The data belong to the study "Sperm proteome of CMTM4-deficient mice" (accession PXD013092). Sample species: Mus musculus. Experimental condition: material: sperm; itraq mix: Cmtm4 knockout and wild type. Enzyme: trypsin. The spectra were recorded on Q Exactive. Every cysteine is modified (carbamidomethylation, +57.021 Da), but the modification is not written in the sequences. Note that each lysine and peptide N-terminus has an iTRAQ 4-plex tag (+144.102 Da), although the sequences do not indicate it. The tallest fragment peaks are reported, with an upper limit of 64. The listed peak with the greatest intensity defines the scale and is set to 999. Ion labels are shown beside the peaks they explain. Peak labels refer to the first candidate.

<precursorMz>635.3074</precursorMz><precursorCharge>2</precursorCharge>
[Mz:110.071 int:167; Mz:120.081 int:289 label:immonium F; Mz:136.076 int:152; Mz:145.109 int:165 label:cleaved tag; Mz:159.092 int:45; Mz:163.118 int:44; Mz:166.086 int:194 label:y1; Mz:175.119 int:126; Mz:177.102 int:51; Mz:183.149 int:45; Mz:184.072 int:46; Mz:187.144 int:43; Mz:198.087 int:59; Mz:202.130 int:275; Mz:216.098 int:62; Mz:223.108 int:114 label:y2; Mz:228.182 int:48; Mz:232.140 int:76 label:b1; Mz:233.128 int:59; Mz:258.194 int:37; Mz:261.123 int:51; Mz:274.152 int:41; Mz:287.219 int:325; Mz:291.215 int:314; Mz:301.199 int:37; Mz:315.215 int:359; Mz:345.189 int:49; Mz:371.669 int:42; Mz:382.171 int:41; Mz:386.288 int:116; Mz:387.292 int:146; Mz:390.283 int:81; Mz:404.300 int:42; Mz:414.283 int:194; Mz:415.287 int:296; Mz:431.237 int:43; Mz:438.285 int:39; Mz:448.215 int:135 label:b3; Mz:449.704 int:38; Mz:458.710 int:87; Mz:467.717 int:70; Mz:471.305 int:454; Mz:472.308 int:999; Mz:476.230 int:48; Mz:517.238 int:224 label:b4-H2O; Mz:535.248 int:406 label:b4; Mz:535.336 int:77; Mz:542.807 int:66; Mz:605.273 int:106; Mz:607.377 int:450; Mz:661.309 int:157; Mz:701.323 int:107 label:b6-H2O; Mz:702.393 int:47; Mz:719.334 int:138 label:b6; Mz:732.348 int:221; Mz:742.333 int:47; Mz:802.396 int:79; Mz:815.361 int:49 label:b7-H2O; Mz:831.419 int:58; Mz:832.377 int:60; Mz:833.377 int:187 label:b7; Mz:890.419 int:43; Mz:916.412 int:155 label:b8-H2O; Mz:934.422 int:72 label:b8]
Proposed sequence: SSESPSNTLGF
Probability correct: 0.99
Protein match: Glutamine synthetase (Glul, A0ABJ3FL53)
Protein positions: 36-46
Observed mass: 1268.600 Da
Peptide ends: one end was not made by the enzyme
Residues whose order the peaks leave open: S2-E3, P5-S6